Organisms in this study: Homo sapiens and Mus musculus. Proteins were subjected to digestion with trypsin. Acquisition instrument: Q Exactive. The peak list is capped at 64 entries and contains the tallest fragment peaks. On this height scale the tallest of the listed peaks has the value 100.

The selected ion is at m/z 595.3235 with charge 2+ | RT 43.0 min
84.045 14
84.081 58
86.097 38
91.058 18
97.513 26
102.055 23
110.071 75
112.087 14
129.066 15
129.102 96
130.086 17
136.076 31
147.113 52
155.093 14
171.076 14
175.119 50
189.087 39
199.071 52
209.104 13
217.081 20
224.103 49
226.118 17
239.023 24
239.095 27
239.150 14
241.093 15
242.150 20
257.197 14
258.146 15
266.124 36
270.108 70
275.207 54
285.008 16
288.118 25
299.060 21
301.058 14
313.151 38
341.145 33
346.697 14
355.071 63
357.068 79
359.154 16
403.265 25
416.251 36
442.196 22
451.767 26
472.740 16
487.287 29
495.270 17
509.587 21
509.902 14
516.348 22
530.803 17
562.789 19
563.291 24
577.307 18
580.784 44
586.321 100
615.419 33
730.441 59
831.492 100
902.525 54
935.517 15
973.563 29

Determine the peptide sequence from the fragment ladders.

The precursor at m/z 595.3235 with charge 2+ has a neutral mass of 1188.632 Da.

y-ion series, C-terminus onward, starting at 19.018 (water plus a proton):
y1 147.113: +128.095 = K
y2 275.207: +128.094 = K
y3 403.265: +128.058 = Q
y4 516.348: +113.083 = L/I
y5 615.419: +99.071 = V
y6 730.441: +115.022 = D
y7 831.492: +101.051 = T
y8 902.525: +71.033 = A
y9 973.563: +71.038 = A
Last y ion to whole peptide (MH+): 216.08 = a mass that would fit D + T, or E + S

b series read N-terminus first; origin at a proton (1.007):
b2 217.081: +216.074 = a mass that would fit D + T, or E + S
b3 288.118: +71.037 = A
b4 359.154: +71.036 = A

So far the sequence reads [216.074 Da]AATDVLQKK, with masses in place of the unread parts. I and L are not distinguished.

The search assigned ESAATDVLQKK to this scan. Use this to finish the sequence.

216.074: ES, 216.075 by calculation
Peptide mass: 1188.635 Da (calculated).

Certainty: 0.99
Ions assigned: {"y7": 831.492, "prec-H2O^2+": 586.321, "y1-H2O": 129.102, "b3-H2O": 270.108, "y6": 730.441, "immonium K-NH3": 84.081, "y8": 902.525, "y2": 275.207, "y1": 147.113, "b2-H2O": 199.071, "a2": 189.087, "immonium L/I": 86.097, "y7^2+": 416.251, "b4-H2O": 341.145, "y5": 615.419, "y9^2+": 487.287, "y9": 973.563, "y8^2+": 451.767, "b3": 288.118, "y3": 403.265, "a1": 102.055, "b5-H2O": 442.196, "y4": 516.348, "internal LQ": 242.150, "b2": 217.081, "y10^2+": 530.803, "y1-NH3": 130.086, "b4": 359.154, "y2-H2O": 257.197, "immonium E-H2O": 84.045}